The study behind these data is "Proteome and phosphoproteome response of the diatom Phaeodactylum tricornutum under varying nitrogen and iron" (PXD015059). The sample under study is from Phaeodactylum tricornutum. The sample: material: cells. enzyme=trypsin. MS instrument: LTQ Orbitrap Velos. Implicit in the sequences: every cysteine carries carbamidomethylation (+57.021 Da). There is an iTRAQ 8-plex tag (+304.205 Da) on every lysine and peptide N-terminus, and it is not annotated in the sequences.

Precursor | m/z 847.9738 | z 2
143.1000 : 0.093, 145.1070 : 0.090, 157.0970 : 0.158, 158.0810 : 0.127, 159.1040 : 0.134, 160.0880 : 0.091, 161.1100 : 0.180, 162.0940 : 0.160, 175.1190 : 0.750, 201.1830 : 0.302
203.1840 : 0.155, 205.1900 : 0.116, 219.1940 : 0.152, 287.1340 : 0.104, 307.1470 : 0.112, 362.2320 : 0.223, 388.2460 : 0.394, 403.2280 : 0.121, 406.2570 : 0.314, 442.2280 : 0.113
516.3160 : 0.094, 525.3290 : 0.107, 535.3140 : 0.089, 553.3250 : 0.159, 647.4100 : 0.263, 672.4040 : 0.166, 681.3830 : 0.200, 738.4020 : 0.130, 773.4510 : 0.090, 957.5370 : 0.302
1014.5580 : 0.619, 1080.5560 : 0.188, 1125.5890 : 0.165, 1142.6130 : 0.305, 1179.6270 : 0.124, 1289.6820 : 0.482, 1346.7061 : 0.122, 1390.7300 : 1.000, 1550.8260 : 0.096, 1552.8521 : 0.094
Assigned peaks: 175.12 y1, 1014.56 y10, 1289.68 y12, 406.26 b1, 1142.61 y11, 957.54 y9, 681.38 b3, 1080.56 b8, 672.40 y6, 1125.59 y11-NH3, 553.33 b2, 157.10 int GV, 738.40 b4, 1179.63 b9, 403.23 y3, 442.23 int P[Oxidation]ATGV, 525.33 a2, 287.13 y2-NH3, 516.32 y4, 773.45 y7, 535.31 b2-H2O
Peptide: TFQGP[Oxidation]ATGVIVER
P(correct): 75%
Precursor neutral mass: 1693.933 Da